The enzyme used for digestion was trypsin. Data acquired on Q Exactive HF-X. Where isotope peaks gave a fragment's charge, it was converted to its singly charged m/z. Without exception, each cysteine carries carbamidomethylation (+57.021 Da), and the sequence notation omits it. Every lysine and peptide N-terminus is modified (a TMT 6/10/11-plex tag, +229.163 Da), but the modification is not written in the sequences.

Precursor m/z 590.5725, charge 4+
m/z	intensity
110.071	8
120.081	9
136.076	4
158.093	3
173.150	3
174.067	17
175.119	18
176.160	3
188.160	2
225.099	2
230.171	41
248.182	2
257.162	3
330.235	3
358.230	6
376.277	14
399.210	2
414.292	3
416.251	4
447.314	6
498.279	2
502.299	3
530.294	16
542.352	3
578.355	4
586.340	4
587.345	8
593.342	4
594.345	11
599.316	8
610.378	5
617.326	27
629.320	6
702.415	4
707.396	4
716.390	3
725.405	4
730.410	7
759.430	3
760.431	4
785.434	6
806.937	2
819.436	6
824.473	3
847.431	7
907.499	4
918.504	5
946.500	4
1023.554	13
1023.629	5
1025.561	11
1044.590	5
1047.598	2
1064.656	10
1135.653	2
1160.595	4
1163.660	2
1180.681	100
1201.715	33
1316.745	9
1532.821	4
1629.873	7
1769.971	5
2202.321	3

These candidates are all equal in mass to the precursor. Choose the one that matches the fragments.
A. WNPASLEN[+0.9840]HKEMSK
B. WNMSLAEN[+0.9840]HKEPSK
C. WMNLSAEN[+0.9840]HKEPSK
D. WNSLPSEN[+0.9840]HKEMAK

WNSLPSEN[+0.9840]HKEMAK, listed as D. The b and y ions that match come to 4 for A, 3 for B, 2 for C and 13 for D.

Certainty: firm
Fragment assignments: imm. H at 110.071 | tag ion at 230.171 | y1+ at 376.277 | b1+ at 416.251 | y2+ at 447.314 | a2+ at 502.299 | b2+ at 530.294 | y3+ at 578.355 | b3-H2O+ at 599.316 | b3+ at 617.326 | a4+ at 702.415 | y4+ at 707.396 | b4+ at 730.410 | y5+ at 1064.656 | y6+ at 1201.715 | y7+ at 1316.745 | y9+ at 1532.821 | y10+ at 1629.873